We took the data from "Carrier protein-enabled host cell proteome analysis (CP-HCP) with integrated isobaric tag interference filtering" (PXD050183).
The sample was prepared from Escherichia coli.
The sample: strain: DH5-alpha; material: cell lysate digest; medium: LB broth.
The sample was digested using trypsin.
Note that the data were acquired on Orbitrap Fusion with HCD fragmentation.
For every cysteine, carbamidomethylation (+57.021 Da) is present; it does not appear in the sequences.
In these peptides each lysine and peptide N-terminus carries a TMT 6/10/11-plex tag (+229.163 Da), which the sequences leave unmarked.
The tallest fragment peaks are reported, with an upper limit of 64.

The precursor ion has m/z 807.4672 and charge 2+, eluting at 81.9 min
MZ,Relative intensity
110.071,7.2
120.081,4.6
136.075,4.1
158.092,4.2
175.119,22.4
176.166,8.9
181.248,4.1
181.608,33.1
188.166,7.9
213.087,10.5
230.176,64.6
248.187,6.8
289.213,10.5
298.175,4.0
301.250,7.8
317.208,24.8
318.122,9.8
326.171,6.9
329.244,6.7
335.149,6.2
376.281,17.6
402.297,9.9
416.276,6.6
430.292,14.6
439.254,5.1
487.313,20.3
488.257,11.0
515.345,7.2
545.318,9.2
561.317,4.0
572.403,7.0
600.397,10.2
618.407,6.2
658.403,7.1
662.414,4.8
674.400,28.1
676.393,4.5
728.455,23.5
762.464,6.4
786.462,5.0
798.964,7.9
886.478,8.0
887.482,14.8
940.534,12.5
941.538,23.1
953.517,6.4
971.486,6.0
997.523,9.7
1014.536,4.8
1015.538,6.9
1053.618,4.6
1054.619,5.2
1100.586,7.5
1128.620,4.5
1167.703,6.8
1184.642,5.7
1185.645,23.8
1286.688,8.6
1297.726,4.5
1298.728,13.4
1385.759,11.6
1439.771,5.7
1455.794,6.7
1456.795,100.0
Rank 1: SIGIQPDILICR
Reliability: 99%
Monoisotopic mass: 1612.9174 Da
Precursor error: +1.5 ppm
Explained intensity: 29%
Backbone bonds with an ion: 9 of 11
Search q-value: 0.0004
Specificity: one end was not made by the enzyme
Peak assignments:
* 175.12 = y1
* 335.15 = y2
* 561.32 = y4
* 674.40 = y5
* 886.48 = y7
* 1014.54 = y8
* 1184.64 = y10
* 1297.73 = y11
* 430.29 = b2
* 487.31 = b3
* 600.40 = b4
* 728.46 = b5
* 940.53 = b7
* 1053.62 = b8
* 158.09 = y1-NH3
* 318.12 = y2-NH3
* 997.52 = y8-NH3
* 402.30 = a2
* 326.17 = internal PDI
* 439.25 = internal PDIL
* 1054.62 = b8 M+1